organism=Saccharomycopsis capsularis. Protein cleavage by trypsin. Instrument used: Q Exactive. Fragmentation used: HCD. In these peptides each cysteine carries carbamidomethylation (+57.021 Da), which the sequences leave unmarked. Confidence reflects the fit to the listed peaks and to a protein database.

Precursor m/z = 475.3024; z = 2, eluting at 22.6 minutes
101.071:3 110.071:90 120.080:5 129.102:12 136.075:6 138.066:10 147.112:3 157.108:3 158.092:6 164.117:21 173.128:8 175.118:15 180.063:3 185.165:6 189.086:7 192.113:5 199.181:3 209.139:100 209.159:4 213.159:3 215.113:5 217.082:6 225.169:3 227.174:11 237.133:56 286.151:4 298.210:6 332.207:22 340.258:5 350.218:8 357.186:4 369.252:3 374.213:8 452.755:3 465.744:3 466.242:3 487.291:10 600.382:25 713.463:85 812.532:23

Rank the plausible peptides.
* HVILLAAGR | 0.99

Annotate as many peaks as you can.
{"110.071": "imm. H", "157.108": "y1-H2O", "158.092": "y1-NH3", "175.118": "y1", "185.165": "internal VI-CO", "199.181": "internal IL-CO", "209.139": "a2", "213.159": "internal VI", "215.113": "y2-NH3", "227.174": "internal IL", "237.133": "b2", "286.151": "y3-NH3", "298.210": "internal LLA", "332.207": "b3-H2O", "340.258": "internal ILL", "350.218": "b3", "357.186": "y4-NH3", "374.213": "y4", "487.291": "y5", "600.382": "y6", "713.463": "y7", "812.532": "y8"}

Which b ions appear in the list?
b2 and b3.

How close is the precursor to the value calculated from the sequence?
With a calculated m/z of 475.3007, the error comes to +3.5 ppm.